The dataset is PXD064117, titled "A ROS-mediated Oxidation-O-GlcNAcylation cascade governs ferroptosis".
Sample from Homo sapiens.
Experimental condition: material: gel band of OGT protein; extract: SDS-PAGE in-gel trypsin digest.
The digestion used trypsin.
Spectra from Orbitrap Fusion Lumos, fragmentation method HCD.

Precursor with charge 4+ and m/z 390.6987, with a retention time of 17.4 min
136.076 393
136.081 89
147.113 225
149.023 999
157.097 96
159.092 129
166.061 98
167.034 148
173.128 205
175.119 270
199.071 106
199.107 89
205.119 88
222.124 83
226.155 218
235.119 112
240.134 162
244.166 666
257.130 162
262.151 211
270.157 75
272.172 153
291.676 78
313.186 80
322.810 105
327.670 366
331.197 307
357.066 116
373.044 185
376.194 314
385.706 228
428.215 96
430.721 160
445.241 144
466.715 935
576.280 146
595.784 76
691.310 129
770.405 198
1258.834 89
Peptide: KKAEPSEVDMNSPK, near certain
Formula: C65H110N18O24S; Calculated monoisotopic mass: 1558.7661 Da; Share of listed intensity explained: 30%; Cleavages seen: 7 of 13; Order not fixed by the main ion series: K1-E7
Peak identities: 147.11: y1, 157.10: y3-H2O++, 226.16: y2-H2O, 244.17: y2, 313.19: y3-H2O, 331.20: y3, 385.71: b7++, 428.22: y4-NH3, 445.24: y4, 576.28: y5, 691.31: y6, 770.41: b7